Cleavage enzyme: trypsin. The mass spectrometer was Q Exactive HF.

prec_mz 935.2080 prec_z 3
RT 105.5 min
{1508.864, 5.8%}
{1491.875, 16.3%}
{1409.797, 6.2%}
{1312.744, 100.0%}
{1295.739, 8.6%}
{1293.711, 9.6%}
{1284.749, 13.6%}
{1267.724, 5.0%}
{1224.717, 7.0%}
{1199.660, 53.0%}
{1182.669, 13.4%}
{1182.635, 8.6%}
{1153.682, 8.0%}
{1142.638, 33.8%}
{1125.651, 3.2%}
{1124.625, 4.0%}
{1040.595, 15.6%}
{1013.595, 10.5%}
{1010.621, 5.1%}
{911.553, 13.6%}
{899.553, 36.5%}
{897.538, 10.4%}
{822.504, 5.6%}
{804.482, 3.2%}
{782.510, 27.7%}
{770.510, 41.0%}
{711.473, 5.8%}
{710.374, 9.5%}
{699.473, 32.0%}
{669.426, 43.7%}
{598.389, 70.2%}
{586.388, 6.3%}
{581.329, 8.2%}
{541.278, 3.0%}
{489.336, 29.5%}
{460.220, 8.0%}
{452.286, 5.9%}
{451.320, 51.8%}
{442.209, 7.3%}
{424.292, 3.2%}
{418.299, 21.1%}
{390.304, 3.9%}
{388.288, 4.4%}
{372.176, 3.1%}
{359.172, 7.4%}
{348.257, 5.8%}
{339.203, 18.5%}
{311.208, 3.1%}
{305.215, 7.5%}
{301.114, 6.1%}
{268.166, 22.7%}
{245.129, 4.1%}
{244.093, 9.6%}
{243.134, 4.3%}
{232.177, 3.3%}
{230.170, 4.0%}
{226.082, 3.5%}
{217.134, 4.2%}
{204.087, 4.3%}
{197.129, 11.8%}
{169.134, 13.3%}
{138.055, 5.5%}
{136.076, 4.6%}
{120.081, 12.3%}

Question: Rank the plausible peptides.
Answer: [TMTpro]-IAPLAENEGLPVAALEELAFK[TMTpro] (near certain)

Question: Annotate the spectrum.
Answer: 451.320 y1 | 598.389 y2 | 669.426 y3 | 782.510 y4 | 911.553 y5 | 1040.595 y6 | 1153.682 y7 | 1224.717 y8 | 1491.875 y11 | 418.299 b1 | 489.336 b2 | 586.388 b3 | 699.473 b4 | 770.510 b5 | 899.553 b6 | 1013.595 b7 | 1142.638 b8 | 1199.660 b9 | 1312.744 b10 | 1409.797 b11 | 1508.864 b12 | 1124.625 b8-H2O | 1182.635 b9-NH3 | 390.304 a1 | 1284.749 a10 | 169.134 internal PV-CO | 197.129 internal PV | 226.082 internal EN-H2O | 243.134 internal LE | 244.093 internal EN | 268.166 internal GLP | 301.114 internal NEG | 339.203 internal PVAA | 372.176 internal LEE | 452.286 internal PVAAL | 581.329 internal PVAALE | 120.081 imm F | 305.215 cleaved tag

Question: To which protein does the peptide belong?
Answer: Dynactin subunit 1 (Dctn1, P28023), residues 851 to 871 (other genes whose proteins hold it: 1).

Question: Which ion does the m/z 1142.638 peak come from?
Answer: m/z: 1142.638 | Ion: b8 | Description: the first 8 residues (IAPLAENE), charge 1+

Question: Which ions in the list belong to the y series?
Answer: y1, y2, y3, y4, y5, y6, y7, y8 and y11.

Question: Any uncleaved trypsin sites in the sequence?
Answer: Zero.